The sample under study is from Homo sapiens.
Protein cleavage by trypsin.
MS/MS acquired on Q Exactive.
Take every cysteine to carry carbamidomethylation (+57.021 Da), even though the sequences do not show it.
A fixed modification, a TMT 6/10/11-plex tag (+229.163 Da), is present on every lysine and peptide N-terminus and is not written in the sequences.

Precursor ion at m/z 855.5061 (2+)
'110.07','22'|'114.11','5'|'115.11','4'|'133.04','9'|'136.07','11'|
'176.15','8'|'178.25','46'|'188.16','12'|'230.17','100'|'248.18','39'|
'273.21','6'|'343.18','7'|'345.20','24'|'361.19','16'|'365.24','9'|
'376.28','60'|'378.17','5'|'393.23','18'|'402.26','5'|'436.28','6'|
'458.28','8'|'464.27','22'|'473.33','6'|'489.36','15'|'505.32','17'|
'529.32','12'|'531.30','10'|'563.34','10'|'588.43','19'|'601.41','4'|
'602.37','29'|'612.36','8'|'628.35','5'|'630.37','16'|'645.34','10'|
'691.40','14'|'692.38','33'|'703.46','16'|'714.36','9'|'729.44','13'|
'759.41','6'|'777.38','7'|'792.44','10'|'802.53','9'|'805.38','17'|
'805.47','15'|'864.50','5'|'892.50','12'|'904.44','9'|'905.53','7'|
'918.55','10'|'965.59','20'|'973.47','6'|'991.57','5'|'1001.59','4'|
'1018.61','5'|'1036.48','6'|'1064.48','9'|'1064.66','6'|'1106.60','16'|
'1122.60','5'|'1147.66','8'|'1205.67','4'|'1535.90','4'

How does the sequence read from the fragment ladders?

Precursor at m/z 855.5061 and 2+, hence neutral mass 1708.998 Da.

We read the y series from the C-terminus, starting from water plus a proton (19.018):
y1 376.28: +357.26 = K(+229.16)
y2 505.32: +129.04 = E
y3 691.40: +186.08 = W
y4 792.44: +101.04 = T
y5 905.53: +113.09 = L/I
y6 1018.61: +113.08 = L/I
y7 1147.66: +129.05 = E
Interval from the last y ion to the full peptide (MH+): 562.34 = an unread stretch

b fragments, read from the N-terminus, starting with one proton (1.007):
b1 393.23: +392.22 = Y with the terminal +229.16
b2 464.27: +71.04 = A
b3 563.34: +99.07 = V
b4 692.38: +129.04 = E
b5 805.47: +113.09 = L/I
b6 918.55: +113.08 = L/I
b8 1205.67: +287.12 = a gap that fits T + W (order open)
Last b -> MH+ - H2O (whole peptide): 486.32 = an unread stretch

Answer: the peptide is YAVEILTWEK, with calculated mass 1708.981 Da. These steps cannot tell L from I.

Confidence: 90%
What each peak is:
  376.28 y1
  505.32 y2
  691.40 y3
  792.44 y4
  905.53 y5
  1018.61 y6
  1147.66 y7
  393.23 b1
  464.27 b2
  563.34 b3
  692.38 b4
  805.47 b5
  918.55 b6
  1205.67 b8
  1001.59 b7-H2O
  365.24 a1
  436.28 a2
  230.17 whole tag